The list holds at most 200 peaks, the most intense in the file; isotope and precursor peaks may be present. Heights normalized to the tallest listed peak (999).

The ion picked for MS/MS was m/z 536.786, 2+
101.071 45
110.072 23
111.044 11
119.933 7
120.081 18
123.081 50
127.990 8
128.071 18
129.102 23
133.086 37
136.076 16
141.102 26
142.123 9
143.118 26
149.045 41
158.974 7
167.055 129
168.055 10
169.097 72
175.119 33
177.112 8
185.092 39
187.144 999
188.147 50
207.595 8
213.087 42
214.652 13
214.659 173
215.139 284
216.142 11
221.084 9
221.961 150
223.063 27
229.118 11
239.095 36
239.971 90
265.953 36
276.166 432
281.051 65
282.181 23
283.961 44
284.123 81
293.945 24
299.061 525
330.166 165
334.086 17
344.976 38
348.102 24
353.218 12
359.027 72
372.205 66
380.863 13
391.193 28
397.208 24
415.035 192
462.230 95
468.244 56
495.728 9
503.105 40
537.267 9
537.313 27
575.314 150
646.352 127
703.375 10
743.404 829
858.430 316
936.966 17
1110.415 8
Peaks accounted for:
| m/z | ion |
|---|---|
| 141.10 | int PA-CO |
| 169.10 | int PA |
| 175.12 | y1 |
| 185.09 | int DP-CO |
| 187.14 | a2 |
| 188.15 | a2 13C |
| 213.09 | int DP |
| 215.14 | b2 |
| 216.14 | b2 13C |
| 229.12 | int LD |
| 276.17 | y2 |
| 282.18 | int PAL |
| 284.12 | int DPA |
| 330.17 | b3 |
| 353.22 | int PALA |
| 372.21 | y7^2+ |
| 391.19 | y3 |
| 397.21 | int LDPA |
| 462.23 | y4 |
| 468.24 | int PALAD |
| 575.31 | y5 |
| 646.35 | y6 |
| 743.40 | y7 |
| 858.43 | y8 |
Candidate: TLDPALADTR, probability 99%
Monoisotopic mass: 1071.5560 Da
Backbone bonds with an ion: 8 of 9
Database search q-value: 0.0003
Organism: Synechocystis sp.
Neutral mass: 1071.557 Da

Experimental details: The sample material stems from Synechocystis sp. PCC 6803. Sample details: strain: PCC 6803 wild type; material: cells; genotype: wild type carrying rhamnose-inducible FLAG-tagged protein plasmid; medium: CD medium, high-density cultivation; time: 24 h after rhamnose induction; extract: anti-FLAG co-immunoprecipitation eluate. Digest: trypsin. Which instrument? Q Exactive HF. Processing: isotope clusters collapsed and converted to charge 1; other peaks left as measured.